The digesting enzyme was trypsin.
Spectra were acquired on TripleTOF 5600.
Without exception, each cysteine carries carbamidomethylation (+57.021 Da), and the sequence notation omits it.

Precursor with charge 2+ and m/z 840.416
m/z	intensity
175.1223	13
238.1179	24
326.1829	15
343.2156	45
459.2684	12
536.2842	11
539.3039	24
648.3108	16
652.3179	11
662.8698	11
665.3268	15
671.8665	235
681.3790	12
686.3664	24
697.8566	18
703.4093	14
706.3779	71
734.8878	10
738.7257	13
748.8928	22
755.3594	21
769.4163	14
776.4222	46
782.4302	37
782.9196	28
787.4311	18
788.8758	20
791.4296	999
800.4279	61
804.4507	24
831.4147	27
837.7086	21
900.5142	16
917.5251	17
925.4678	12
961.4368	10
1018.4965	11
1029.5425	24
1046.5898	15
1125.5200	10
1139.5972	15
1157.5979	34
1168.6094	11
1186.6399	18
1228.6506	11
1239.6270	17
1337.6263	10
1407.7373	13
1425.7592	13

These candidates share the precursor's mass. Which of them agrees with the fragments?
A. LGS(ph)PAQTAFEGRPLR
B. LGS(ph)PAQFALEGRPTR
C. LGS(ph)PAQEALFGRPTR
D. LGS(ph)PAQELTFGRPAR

Candidate D.

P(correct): 99%
Assignments: 791.4296 prec-H3PO4 2+; 671.8665 y12 2+; 706.3779 y13-H3PO4 2+; 343.2156 y3; 1157.5979 y10-NH3; 831.4147 prec-H2O 2+; 1029.5425 y9-NH3; 686.3664 y6-NH3; 804.4507 y7; 539.3039 y5-NH3; 755.3594 y13 2+; 787.4311 y7-NH3; 917.5251 y8; 1239.6270 b12-H3PO4; 900.5142 y8-NH3; 326.1829 y3-NH3; 665.3268 b7-H3PO4; 1046.5898 y9; 703.4093 y6; 175.1223 y1; 1407.7373 b14-H3PO4; 459.2684 y8 2+; 536.2842 b6-H3PO4; 662.8698 y12-H2O 2+; 1228.6506 y11-NH3; 734.8878 y14-H3PO4 2+; 1337.6263 b12